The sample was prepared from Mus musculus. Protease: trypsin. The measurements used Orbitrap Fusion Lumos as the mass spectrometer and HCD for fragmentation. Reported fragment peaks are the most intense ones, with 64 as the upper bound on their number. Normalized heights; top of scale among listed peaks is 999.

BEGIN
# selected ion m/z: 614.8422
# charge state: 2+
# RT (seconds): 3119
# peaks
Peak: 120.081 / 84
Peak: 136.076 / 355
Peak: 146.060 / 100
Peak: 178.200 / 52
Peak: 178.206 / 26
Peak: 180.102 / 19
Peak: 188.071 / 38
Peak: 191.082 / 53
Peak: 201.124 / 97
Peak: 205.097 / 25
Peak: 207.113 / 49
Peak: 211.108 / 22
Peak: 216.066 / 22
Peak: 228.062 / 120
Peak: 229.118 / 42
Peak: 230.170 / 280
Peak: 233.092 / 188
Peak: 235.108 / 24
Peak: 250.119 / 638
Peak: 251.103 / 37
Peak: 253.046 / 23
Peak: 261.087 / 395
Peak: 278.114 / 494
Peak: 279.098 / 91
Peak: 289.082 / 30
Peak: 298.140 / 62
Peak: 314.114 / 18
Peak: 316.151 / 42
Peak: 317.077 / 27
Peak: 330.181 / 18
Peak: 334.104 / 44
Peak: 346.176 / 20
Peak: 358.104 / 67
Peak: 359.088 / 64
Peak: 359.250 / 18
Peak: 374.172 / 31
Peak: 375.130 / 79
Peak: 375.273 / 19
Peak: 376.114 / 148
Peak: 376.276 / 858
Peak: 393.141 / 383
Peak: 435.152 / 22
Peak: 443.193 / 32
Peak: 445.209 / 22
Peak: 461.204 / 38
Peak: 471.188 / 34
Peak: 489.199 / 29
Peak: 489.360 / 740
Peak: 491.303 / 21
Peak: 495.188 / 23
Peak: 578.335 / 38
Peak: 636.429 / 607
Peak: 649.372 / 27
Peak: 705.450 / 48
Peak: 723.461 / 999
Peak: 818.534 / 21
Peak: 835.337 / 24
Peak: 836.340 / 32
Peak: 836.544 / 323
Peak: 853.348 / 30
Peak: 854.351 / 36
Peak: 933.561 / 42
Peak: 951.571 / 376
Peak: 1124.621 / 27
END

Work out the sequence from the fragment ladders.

The precursor sits at m/z 614.8422 with charge 2+, so the neutral mass is 1227.670 Da.

In the y series, reading runs from the C-terminus and begins at water plus a proton (19.018):
y1 376.276: +357.258 = K(+229.16)
y2 489.360: +113.084 = L/I
y3 636.429: +147.069 = F
y4 723.461: +87.032 = S
y5 836.544: +113.083 = L/I
y6 951.571: +115.027 = D
How far from the last y ion to MH+? 277.11 = tentatively N + Y, order unknown

Reading from the N-terminal end, the b series starts at a proton (1.007):
b2 278.114: +277.107 = tentatively N + Y, order unknown
b3 393.141: +115.027 = D

So far the sequence reads [gap 277.107]DLSFLK[+229.1629], with masses in place of the unread parts. Each L may be isoleucine.

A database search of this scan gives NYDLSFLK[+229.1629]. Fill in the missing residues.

Gap 277.107 -> NY (277.106)
The peptide's calculated mass is 1227.670 Da.

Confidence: 0.99
Peak identities: 723.461 is y4 | 376.276 is y1 | 489.360 is y2 | 250.119 is a2 | 636.429 is y3 | 278.114 is b2 | 261.087 is b2-NH3 | 393.141 is b3 | 951.571 is y6 | 136.076 is imm(Y) | 836.544 is y5 | 230.170 is tag ion | 376.114 is b3-NH3 | 201.124 is internal LS | 279.098 is internal YD | 120.081 is imm(F) | 375.130 is b3-H2O | 298.140 is internal DLS-H2O | 207.113 is internal SF-CO | 705.450 is y4-H2O | 229.118 is internal DL | 933.561 is y6-H2O | 316.151 is internal DLS | 251.103 is internal YD-CO | 489.199 is b4-NH3 | 235.108 is internal SF | 818.534 is y5-H2O | 359.250 is y1-NH3